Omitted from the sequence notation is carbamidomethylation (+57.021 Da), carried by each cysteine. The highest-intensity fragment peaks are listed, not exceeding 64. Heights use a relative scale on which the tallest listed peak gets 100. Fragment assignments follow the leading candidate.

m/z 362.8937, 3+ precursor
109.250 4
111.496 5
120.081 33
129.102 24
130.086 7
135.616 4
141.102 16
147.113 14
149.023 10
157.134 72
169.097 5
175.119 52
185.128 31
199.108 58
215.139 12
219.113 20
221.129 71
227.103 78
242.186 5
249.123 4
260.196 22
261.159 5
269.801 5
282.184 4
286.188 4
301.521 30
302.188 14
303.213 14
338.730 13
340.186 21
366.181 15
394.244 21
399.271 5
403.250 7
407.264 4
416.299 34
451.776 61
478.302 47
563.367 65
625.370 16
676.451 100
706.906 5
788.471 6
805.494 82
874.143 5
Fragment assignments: y1 at 175.12, y2 at 303.21, y3 at 416.30, y4 at 563.37, y5 at 676.45, y5 2+ at 338.73, y6 at 805.49, y6 2+ at 403.25, y7 2+ at 451.78, y7 3+ at 301.52, b2 at 185.13, b3 at 282.18, y2-NH3 at 286.19, y3-NH3 at 399.27, y6-NH3 at 788.47, y6-H2O 2+ at 394.24, a2 at 157.13, int. AP-CO at 141.10, int. AP at 169.10, int. PE-CO at 199.11, int. PE at 227.10, int. LK at 242.19, int. LF at 261.16, int. PEL at 340.19, Imm-F at 120.08
Suggested sequence: IAPELFLKR (99%)
Formula: C52H87N13O12
Precursor error: -0.4 ppm
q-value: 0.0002
Order not shown by the fragments: I1-A2

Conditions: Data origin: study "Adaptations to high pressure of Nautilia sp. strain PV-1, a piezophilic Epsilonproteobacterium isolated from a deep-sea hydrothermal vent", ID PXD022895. The sample was obtained from Nautilia sp. PV-1. The sample: strain: PV-1; material: cells; genome: NZ_CP026530. Peptides were generated by digestion with trypsin. For these measurements the instrument was Q Exactive HF.